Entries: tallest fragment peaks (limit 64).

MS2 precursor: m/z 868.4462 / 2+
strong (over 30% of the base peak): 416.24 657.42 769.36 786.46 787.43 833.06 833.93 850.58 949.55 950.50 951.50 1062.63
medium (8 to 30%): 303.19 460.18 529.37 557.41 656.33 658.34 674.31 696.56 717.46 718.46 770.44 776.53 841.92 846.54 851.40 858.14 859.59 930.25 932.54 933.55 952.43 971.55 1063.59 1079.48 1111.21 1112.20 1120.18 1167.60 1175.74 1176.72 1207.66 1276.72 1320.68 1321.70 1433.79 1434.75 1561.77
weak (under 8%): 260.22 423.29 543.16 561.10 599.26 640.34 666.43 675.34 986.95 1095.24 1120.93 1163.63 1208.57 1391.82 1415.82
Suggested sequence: AD[Carbamidomethyl]TDTLLYEQIIQR (50%); [Carbamidomethyl]-ADTDTLLYEQIIQR (10%); ADTD[Carbamidomethyl]TLLYEQIIQR (10%)
Neutral mass: 1734.878 Da
Labelled peaks for the leading candidate: 303.19 y2, 416.24 y3, 529.37 y4, 657.42 y5, 786.46 y6, 949.55 y7, 1062.63 y8, 1175.74 y9, 1276.72 y10, 1391.82 y11, 696.56 y11^2+, 833.06 y13^2+, 460.18 b4, 561.10 b5, 674.31 b6, 1079.48 b9, 1207.66 b10, 1320.68 b11, 1433.79 b12, 1561.77 b13, 640.34 y5-NH3, 543.16 b5-H2O, 656.33 b6-H2O, 1415.82 b12-H2O, 769.36 b7-H2O or y6-NH3, 932.54 y7-NH3 or b8-H2O, 859.59 prec-H2O^2+, 658.34 y5 13C, 675.34 b6 13C, 1063.59 y8 13C, 1208.57 b10 13C, 1321.70 b11 13C, 1434.75 b12 13C

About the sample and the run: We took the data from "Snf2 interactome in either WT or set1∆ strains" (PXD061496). The sample originates from Saccharomyces cerevisiae. enzyme=trypsin. Mass spectrometer used: Orbitrap Fusion. The fragment scans are low resolution (about ±0.5 m/z).